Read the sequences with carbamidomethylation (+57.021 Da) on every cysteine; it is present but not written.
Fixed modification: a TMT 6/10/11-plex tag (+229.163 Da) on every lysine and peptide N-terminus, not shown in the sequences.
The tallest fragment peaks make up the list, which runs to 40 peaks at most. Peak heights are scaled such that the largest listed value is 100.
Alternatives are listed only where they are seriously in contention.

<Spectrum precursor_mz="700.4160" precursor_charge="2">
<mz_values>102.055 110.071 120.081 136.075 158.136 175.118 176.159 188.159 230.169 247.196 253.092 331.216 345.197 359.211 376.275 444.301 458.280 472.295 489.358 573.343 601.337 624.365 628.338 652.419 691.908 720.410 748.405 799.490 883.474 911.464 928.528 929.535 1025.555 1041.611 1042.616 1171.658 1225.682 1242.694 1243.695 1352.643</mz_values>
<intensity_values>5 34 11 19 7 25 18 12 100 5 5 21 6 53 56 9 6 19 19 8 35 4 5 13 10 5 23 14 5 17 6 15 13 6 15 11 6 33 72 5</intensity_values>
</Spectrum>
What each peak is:
  102.06 imm. E
  120.08 imm. F
  136.08 imm. Y
  230.17 tag ion
  331.22 a1
  359.21 b1
  376.28 y1
  444.30 a2
  472.30 b2
  489.36 y2
  573.34 a3
  601.34 b3
  652.42 y3
  720.41 a4
  748.41 b4
  799.49 y4
  883.47 a5
  911.46 b5
  928.53 y5
  1041.61 y6
Sequence: ELEFYIK
Conf.: near certain
Elemental formula: C62[13C]8H108N10[15N]2O17
Monoisotopic mass: 1398.8164 Da
Matched intensity: 59%
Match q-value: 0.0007
Source protein: 40S ribosomal protein S8 (NEMVEDRAFT_v1g195152, A7T0C1)
Residues: 194-200

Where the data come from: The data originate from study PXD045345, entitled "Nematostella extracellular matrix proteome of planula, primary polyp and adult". The sample derives from Nematostella vectensis. Conditions of this sample: material: decellularized mesoglea (extracellular matrix). Proteolytic enzyme: trypsin. For these measurements the instrument was Q Exactive.